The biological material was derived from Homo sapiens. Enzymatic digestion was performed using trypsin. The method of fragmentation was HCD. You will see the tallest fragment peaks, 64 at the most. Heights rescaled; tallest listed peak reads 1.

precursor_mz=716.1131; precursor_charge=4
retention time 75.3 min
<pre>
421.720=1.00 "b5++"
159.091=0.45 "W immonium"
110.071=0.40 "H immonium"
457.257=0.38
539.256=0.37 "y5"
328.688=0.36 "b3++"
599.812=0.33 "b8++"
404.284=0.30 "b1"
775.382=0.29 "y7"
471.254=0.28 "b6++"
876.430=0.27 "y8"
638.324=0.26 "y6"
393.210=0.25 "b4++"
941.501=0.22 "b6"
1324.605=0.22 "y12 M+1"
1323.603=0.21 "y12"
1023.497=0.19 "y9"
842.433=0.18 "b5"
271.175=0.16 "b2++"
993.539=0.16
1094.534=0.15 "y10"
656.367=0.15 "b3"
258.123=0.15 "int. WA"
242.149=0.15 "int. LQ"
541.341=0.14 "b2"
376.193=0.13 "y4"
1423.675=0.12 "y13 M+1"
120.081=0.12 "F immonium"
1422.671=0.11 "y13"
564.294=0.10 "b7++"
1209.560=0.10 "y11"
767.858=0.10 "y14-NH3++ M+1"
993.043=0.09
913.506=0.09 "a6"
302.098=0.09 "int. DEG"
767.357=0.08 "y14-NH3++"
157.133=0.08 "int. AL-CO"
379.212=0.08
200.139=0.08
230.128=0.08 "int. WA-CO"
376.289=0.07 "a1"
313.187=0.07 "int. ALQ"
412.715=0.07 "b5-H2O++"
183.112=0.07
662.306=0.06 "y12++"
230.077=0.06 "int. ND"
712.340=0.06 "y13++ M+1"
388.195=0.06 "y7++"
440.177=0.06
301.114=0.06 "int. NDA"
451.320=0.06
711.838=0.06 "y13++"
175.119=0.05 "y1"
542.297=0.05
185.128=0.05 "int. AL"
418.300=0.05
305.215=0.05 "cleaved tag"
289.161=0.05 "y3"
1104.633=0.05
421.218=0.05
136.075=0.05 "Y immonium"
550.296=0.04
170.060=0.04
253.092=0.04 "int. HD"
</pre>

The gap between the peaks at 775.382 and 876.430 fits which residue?
The distance between the peaks is 101.048, which fits the residue mass of threonine (T), 101.048.

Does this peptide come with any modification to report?
Yes. The peptide carries the following: a TMTpro tag on the N-terminus.

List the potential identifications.
* (tmtpro)-VHDEGVWALQVNDAFTHVYSGGR (prob. 0.99)

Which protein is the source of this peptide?
WD repeat-containing protein 48 (WDR48, Q8TAF3), residues 250 to 272.

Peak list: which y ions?
y1, y3, y4, y5, y6, y7, y8, y9, y10, y11, y12 and y13.

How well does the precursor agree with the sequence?
The m/z should be 716.1127 in theory, so the error is +0.5 ppm.